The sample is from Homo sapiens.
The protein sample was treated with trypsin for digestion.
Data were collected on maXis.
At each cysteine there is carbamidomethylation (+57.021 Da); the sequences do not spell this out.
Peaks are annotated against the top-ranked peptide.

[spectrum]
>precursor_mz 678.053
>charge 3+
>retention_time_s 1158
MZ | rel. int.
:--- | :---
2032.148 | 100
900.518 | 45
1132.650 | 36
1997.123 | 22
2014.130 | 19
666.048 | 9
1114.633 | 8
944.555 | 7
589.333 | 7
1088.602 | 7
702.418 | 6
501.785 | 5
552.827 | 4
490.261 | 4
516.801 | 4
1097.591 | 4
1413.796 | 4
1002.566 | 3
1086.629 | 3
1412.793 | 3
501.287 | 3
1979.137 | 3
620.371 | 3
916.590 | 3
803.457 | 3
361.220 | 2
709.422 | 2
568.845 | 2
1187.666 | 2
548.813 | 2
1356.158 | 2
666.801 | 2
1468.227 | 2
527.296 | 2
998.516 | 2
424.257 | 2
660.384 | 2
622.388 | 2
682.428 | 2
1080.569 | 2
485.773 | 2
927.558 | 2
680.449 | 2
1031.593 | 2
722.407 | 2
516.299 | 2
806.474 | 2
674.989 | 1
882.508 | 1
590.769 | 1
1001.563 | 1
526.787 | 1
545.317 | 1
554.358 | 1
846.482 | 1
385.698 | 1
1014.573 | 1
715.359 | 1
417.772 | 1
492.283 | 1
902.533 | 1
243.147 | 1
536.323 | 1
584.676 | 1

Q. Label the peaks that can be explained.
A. 361.220 -> y3 +VSR | 490.261 -> y4 +E | 589.333 -> y5 +V | 702.418 -> y6 +L | 803.457 -> y7 +T | 900.518 -> y8 +P | 1001.563 -> y9 +T | 501.287 -> y9^2 | 1088.602 -> y10 +S | 1187.666 -> y11 +V | 1412.793 -> y13 +PQ | 620.371 -> b5 | 944.555 -> b8 +PQV | 1031.593 -> b9 +S | 516.299 -> b9^2 | 1132.650 -> b10 +T | 722.407 -> b13^2 +PTL | 882.508 -> y8-H2O | 492.283 -> y9-H2O^2 | 1014.573 -> b9-NH3 | 1114.633 -> b10-H2O | 2032.148 -> parent | 424.257 -> internal-VPQV | 1413.796 -> y13 iso1

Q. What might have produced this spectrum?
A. YTKKVPQVSTPTLVEVSR
Estimated confidence: high, 99%
Other contenders: -